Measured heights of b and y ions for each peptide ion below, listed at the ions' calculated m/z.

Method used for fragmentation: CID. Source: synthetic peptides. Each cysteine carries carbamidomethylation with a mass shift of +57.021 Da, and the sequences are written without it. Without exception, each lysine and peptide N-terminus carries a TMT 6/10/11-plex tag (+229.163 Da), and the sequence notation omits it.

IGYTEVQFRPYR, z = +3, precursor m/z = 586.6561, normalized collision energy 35
175.119	40	y1
343.254	100	b1
369.706	30	y5++
400.276	60	b2
433.735	20	y6++
435.235	180	y3
483.269	999	y7++
547.791	40	y8++
563.339	120	b3
598.315	30	y9++
662.367	150	b9++
664.387	110	b4
679.846	50	y10++
708.357	599	y11++
710.893	40	b10++
738.405	20	y5
792.425	360	b11++
793.429	639	b5
866.463	10	y6
892.498	70	b6
965.532	10	y7
1020.556	40	b7
1167.625	10	b8

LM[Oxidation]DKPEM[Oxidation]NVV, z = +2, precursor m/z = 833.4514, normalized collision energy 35
343.254	80	b1
490.290	30	b2
530.317	40	b5++
531.297	10	y7++
594.839	240	b6++
605.317	839	b3
607.276	50	y5
662.328	50	y9++
668.356	80	b7++
704.328	100	y6
725.378	250	b8++
774.912	999	b9++
962.575	120	b4
1061.586	749	y7
1176.613	30	y8
1188.670	20	b6
1323.649	30	y9

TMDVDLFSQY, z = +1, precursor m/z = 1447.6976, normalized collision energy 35
462.258	40	b2
577.285	390	b3
676.354	120	b4
791.381	999	b5
904.465	619	b6
1051.533	799	b7
1138.565	260	b8
1266.624	559	b9

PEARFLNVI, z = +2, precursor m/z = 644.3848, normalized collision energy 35
231.170	225	y2
342.206	98	b4++
345.213	478	y3
415.740	56	b5++
456.266	478	b2
458.297	84	y4
472.282	56	b6++
481.277	113	y8++
527.303	84	b3
529.303	900	b7++
578.837	999	b8++
605.366	28	y5
683.404	56	b4
761.467	28	y6
830.472	42	b5
832.504	549	y7
943.556	56	b6
961.547	28	y8
1057.599	127	b7
1156.668	14	b8

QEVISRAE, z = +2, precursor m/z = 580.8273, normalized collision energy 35
219.098	40	y2
358.229	210	b1
375.199	20	y3
462.231	80	y4
471.782	999	b6++
487.271	410	b2
507.301	260	b7++
575.315	70	y5
586.340	220	b3
674.383	280	y6
699.424	390	b4
786.456	130	b5
803.426	300	y7

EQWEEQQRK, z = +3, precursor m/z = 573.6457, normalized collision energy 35
188.642	12	y1++
266.692	12	y2++
330.721	60	y3++
359.213	144	b1
376.276	481	y1
394.751	530	y4++
459.272	999	y5++
487.271	205	b2
523.793	48	y6++
532.377	24	y2
616.833	156	y7++
660.435	12	y3
672.331	229	b8++
673.351	265	b3
680.862	722	y8++
788.494	24	y4
802.393	566	b4
917.537	24	y5
931.436	325	b5
1059.495	48	b6
1187.553	12	b7

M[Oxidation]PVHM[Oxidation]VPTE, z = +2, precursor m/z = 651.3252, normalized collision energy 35
249.108	73	y2
346.161	749	y3
355.696	88	b4++
377.206	29	b1
414.700	29	y7++
429.214	558	b5++
445.229	103	y4
478.748	970	b6++
527.275	44	b7++
573.327	147	b3
577.799	220	b8++
592.265	59	y5
710.386	132	b4
729.324	59	y6
828.392	15	y7
857.421	118	b5
925.445	29	y8
956.490	999	b6

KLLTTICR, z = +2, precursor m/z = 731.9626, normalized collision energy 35
275.144	30	y4++
335.150	40	y2
438.752	20	y7++
448.234	70	y3
457.826	70	b4++
508.349	230	b5++
549.281	80	y4
564.891	250	b6++
587.428	400	b1
644.907	559	b7++
650.329	210	y5
700.512	999	b2
763.413	160	y6
813.596	160	b3
876.497	300	y7
914.644	60	b4
1015.692	120	b5
1128.776	150	b6
1288.806	290	b7

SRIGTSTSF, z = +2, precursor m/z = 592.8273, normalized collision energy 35
253.118	210	y2
317.202	40	b1
322.208	40	b4++
354.166	30	y3
372.732	50	b5++
416.248	170	b6++
434.730	10	y8++
441.198	20	y4
466.772	330	b7++
473.303	150	b2
510.288	999	b8++
542.246	30	y5
586.387	10	b3
643.409	30	b4
712.351	50	y7
744.457	40	b5
831.489	50	b6
868.452	50	y8
932.536	90	b7
1019.568	60	b8

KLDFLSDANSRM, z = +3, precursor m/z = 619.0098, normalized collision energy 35
294.218	46	b1++
350.760	46	b2++
393.191	11	y3
408.273	999	b3++
447.211	46	y8++
481.807	115	b4++
507.234	23	y4
538.349	218	b5++
578.271	425	y5
581.865	115	b6++
587.428	80	b1
639.379	850	b7++
674.897	115	b8++
693.298	34	y6
731.919	115	b9++
775.435	80	b10++
780.331	138	y7
815.539	11	b3
893.415	57	y8
1040.483	310	y9
1155.510	23	y10
1268.594	11	y11